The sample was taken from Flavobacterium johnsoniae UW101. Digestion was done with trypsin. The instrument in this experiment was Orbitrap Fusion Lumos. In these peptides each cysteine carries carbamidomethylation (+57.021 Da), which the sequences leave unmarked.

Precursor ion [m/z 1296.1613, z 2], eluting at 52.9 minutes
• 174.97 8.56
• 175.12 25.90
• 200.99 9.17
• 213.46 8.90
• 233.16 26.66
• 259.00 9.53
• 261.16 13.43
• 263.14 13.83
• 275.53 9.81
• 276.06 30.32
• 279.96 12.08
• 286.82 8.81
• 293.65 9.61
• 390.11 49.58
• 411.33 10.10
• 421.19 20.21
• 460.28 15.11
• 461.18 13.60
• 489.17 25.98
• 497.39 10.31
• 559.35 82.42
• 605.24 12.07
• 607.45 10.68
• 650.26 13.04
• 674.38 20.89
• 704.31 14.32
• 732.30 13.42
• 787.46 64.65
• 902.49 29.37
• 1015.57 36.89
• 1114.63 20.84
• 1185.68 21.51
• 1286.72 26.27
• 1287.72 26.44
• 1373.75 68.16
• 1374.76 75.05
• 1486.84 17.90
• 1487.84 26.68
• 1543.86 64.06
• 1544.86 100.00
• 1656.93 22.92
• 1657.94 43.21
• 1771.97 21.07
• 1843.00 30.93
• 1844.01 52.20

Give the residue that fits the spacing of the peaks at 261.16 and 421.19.
The spacing of 160.03 matches cysteine (C) with carbamidomethylation, whose residue mass is 160.03.

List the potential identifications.
  FICDNVADLGLSTAVLDLDVTLAR, 0.99

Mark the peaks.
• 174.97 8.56 [unknown]
• 175.12 25.90 [y1]
• 200.99 9.17 [unknown]
• 213.46 8.90 [unknown]
• 233.16 26.66 [a2]
• 259.00 9.53 [unknown]
• 261.16 13.43 [b2]
• 263.14 13.83 [unknown]
• 275.53 9.81 [unknown]
• 276.06 30.32 [internal-CD]
• 279.96 12.08 [unknown]
• 286.82 8.81 [unknown]
• 293.65 9.61 [unknown]
• 390.11 49.58 [internal-CDN]
• 411.33 10.10 [unknown]
• 421.19 20.21 [b3]
• 460.28 15.11 [y4]
• 461.18 13.60 [unknown]
• 489.17 25.98 [internal-CDNV]
• 497.39 10.31 [unknown]
• 559.35 82.42 [y5]
• 605.24 12.07 [unknown]
• 607.45 10.68 [unknown]
• 650.26 13.04 [b5]
• 674.38 20.89 [y6]
• 704.31 14.32 [unknown]
• 732.30 13.42 [b6-NH3]
• 787.46 64.65 [y7]
• 902.49 29.37 [y8]
• 1015.57 36.89 [y9]
• 1114.63 20.84 [y10]
• 1185.68 21.51 [y11]
• 1286.72 26.27 [y12]
• 1287.72 26.44 [y12 iso1]
• 1373.75 68.16 [y13]
• 1374.76 75.05 [y13 iso1]
• 1486.84 17.90 [y14]
• 1487.84 26.68 [y14 iso1]
• 1543.86 64.06 [y15]
• 1544.86 100.00 [y15 iso1]
• 1656.93 22.92 [y16]
• 1657.94 43.21 [y16 iso1]
• 1771.97 21.07 [y17]
• 1843.00 30.93 [y18]
• 1844.01 52.20 [y18 iso1]

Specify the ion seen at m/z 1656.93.
The identity of the m/z 1656.93 peak is y16: the last 16 residues (LGLSTAVLDLDVTLAR), charge 1+.